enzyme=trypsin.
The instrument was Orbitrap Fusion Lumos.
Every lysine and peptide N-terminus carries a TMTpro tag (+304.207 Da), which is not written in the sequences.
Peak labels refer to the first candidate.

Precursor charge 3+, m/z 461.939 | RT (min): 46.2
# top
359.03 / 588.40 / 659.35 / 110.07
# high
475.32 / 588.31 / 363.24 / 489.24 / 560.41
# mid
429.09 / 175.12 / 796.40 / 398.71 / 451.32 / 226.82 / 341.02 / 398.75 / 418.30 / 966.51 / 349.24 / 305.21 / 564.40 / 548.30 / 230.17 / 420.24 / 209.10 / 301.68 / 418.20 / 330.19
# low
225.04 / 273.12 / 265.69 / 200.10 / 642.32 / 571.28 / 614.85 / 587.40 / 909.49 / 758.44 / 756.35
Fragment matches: 110.07 [imm H], 175.12 [y1], 200.10 [AQ internal], 209.10 [HA internal], 273.12 [y2-NH3], 305.21 [whole tag], 363.24 [b4++], 398.71 [y7++], 398.75 [b5++], 418.20 [y3], 418.30 [b1], 475.32 [b2], 489.24 [y4], 560.41 [a3], 571.28 [y5-NH3], 588.31 [y5], 588.40 [b3], 642.32 [y6-NH3], 659.35 [y6], 796.40 [y7], 909.49 [y8], 966.51 [y9]
Interpretation: IGLHAVAQDR (high, 99%)
Explained intensity: 71%
Backbone bonds with an ion: 8 of 9
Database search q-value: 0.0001
Measured neutral mass: 1382.795 Da
Residues whose order the peaks leave open: Q8-D9